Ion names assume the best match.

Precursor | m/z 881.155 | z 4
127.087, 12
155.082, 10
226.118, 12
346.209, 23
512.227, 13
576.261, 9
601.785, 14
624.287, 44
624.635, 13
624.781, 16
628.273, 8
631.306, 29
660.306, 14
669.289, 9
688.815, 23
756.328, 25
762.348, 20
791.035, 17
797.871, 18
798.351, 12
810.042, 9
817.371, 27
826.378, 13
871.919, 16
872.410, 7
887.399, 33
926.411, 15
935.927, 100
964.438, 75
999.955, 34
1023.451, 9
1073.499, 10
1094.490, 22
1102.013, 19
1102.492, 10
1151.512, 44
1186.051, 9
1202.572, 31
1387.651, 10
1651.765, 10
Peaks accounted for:
- 346.209: y4
- 631.306: y7 +P[Oxidation]GD
- 817.371: y9 +GE
- 935.927: y20²⁺
- 624.287: y20³⁺
- 964.438: y21²⁺ +G
- 999.955: y22²⁺ +A
- 1073.499: y23²⁺ +F
- 1186.051: y26²⁺ +PAG
- 791.035: y26³⁺
- 810.042: y27³⁺ +G
- 756.328: b8
- 1023.451: b11 +P[Oxidation]GP
- 512.227: b11²⁺
- 1094.490: b12 +A
- 1151.512: b13 +G
- 576.261: b13²⁺
- 624.781: b14²⁺ +P
- 660.306: b15²⁺ +A
- 688.815: b16²⁺ +G
- 762.348: b17²⁺ +F
- 797.871: b18²⁺ +A
- 1651.765: b19 +G
- 826.378: b19²⁺
- 127.087: internal-GP-CO
- 155.082: internal-GP
- 226.118: internal-GPA
- 628.273: internal-P[Oxidation]GDRGE
Match: GAP[Oxidation]GDRGEP[Oxidation]GPAGPAGFAGP[Oxidation]P[Oxidation]GTDGQP[Oxidation]GAKGEP[Oxidation]GDAGAK
Estimated confidence: 35%

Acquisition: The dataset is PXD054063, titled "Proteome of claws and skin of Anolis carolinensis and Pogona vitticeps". The study's record names Anolis carolinensis and Pogona vitticeps. Proteolysis was carried out with trypsin. Precursors were fragmented using HCD; instrument: Orbitrap Exploris 480.